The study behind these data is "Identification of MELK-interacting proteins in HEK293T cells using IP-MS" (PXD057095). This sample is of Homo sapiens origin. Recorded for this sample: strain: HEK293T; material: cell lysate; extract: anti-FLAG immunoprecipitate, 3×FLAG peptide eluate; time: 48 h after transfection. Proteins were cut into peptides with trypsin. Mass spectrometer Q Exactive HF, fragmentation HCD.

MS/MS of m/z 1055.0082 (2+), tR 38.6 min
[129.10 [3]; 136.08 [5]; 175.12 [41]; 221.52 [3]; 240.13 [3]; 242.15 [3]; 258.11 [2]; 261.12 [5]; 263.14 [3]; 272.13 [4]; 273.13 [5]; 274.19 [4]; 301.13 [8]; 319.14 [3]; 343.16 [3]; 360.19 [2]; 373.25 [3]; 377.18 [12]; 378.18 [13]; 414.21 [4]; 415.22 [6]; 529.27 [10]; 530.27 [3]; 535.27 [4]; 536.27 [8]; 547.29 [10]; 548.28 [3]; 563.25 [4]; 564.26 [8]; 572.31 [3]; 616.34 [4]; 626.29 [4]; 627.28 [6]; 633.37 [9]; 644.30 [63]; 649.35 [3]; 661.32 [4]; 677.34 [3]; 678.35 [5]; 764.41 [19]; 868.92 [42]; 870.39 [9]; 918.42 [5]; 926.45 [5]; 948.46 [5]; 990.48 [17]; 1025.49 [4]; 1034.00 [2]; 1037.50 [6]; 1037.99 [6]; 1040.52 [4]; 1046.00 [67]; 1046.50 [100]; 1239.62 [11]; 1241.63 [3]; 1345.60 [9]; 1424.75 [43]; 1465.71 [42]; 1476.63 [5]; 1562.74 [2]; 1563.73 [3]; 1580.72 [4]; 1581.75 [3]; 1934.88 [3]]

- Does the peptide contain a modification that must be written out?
  The answer is no.

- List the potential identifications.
  #1 EKDRDPEAQFEMPYVVR, 99%

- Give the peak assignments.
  {"Y immonium": 136.08, "y1": 175.12, "b2-H2O": 240.13, "internal PY": 261.12, "internal YV": 263.14, "internal DR": 272.13, "y2": 274.19, "y3": 373.25, "b4": 529.27, "y5-NH3": 616.34, "b5-H2O": 626.29, "b5-NH3": 627.28, "y5": 633.37, "b5": 644.30, "y6": 764.41, "y14^2+": 868.92, "b7": 870.39, "b15^2+": 918.42, "y15^2+": 926.45, "y16^2+": 990.48, "y8": 1040.52, "p-H2O^2+": 1046.00, "p-NH3^2+": 1046.50, "y10": 1239.62, "b11": 1345.60, "y12": 1465.71, "b12": 1476.63, "y13-H2O": 1562.74, "y13-NH3": 1563.73, "y13": 1580.72, "b16": 1934.88}

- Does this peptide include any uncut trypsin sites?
  2 skipped, after K2 and R4.